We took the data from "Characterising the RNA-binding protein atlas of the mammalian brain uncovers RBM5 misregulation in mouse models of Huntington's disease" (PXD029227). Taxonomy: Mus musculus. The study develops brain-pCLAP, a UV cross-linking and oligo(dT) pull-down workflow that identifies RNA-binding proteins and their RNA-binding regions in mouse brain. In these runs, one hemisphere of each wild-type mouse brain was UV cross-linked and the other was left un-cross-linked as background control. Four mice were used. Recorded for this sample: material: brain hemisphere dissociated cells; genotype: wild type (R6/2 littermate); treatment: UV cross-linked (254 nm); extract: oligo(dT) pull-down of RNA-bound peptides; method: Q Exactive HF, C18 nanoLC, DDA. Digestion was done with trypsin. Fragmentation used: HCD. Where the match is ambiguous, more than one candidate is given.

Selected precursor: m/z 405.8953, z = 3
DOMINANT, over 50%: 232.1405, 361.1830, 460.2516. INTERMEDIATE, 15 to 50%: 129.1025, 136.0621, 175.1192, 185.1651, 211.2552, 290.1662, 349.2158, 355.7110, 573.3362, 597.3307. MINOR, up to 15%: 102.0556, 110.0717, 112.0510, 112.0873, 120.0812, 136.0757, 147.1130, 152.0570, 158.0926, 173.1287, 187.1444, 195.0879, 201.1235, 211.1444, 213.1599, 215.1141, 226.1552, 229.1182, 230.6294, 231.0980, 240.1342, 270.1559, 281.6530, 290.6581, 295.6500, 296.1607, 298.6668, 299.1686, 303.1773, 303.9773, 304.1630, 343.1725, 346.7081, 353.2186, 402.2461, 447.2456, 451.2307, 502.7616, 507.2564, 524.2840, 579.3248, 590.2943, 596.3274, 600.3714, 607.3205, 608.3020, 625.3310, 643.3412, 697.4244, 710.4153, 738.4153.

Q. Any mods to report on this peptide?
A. Negative.

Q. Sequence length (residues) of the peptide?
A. The peptide has 11 residues.

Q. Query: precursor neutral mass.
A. Applying (m/z − 1.00728) × 3 yields 1214.664 Da.

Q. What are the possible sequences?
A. EKLNGTIVEGR (firm, 99%)

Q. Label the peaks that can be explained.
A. 175.12 (y1 +R) | 232.14 (y2 +G) | 361.18 (y3 +E) | 460.25 (y4 +V) | 230.63 (y4++) | 573.34 (y5 +I) | 643.34 (b6) | 158.09 (y1-NH3) | 215.11 (y2-NH3) | 343.17 (y3-H2O) | 240.13 (b2-H2O) | 353.22 (b3-H2O) | 524.28 (b5-H2O) | 625.33 (b6-H2O) | 738.42 (b7-H2O) | 102.06 (a1) | 185.17 (int(IV-CO)) | 201.12 (int(VE-CO)) | 213.16 (int(IV)) | 229.12 (int(VE)) | 112.09 (imm R-NH3)